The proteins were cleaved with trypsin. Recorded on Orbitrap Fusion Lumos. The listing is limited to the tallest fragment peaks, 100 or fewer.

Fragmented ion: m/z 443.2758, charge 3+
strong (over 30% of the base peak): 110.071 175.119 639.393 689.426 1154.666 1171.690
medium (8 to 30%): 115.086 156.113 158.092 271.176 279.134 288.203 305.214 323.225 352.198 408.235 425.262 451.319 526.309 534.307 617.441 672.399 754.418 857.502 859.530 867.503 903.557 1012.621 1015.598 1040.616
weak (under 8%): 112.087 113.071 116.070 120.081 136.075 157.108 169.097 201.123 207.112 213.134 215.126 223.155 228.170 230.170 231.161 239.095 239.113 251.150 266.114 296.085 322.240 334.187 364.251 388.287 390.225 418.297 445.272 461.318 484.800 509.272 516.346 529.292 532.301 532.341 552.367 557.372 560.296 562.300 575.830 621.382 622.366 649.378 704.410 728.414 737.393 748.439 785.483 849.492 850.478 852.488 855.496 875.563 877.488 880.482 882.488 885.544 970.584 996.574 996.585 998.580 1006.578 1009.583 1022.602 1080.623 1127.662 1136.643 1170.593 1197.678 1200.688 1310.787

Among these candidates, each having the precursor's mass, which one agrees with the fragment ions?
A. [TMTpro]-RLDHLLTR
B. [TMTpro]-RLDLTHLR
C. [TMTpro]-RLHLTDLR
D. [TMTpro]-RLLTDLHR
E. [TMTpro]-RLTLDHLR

B, sequence [TMTpro]-RLDLTHLR.

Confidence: very high
Assignments:
y1	175.119
y2	288.203
y3	425.262
y3²⁺	213.134
y4	526.309
y5	639.393
y6	754.418
y7	867.503
b1	461.318
b1²⁺	231.161
b3	689.426
b5	903.557
b6	1040.616
y1-H2O	157.108
y1-NH3	158.092
y2-NH3	271.176
y3-NH3	408.235
y5-H2O	621.382
y5-NH3	622.366
y6-NH3	737.393
y7-H2O	849.492
y7-NH3	850.478
b2-NH3	557.372
b3-NH3	672.399
b4-NH3	785.483
b5-H2O	885.544
b6-H2O	1022.602
a5	875.563
a6	1012.621
int(HL-CO)	223.155
int(TH)	239.113
int(HL)	251.150
int(LTH-H2O)	334.187
int(LTH)	352.198
H immonium	110.071
R-NH3 immonium	112.087
intact tag	305.214